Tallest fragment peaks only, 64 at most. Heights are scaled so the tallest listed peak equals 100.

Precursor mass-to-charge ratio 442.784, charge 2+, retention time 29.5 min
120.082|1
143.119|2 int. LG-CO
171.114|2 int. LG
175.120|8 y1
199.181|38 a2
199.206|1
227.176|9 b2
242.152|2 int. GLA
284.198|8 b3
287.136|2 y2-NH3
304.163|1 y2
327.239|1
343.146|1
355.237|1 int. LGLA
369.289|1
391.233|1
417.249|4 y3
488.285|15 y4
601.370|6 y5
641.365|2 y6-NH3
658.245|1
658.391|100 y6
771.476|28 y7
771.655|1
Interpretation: ILGLAIER (99%)
Modifications: none | Monoisotopic mass: 883.5491 Da | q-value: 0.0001

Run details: The material is from Desulfofundulus sp. TPOSR. The protease used was trypsin. Recorded with HCD fragmentation (instrument: Orbitrap Exploris 480).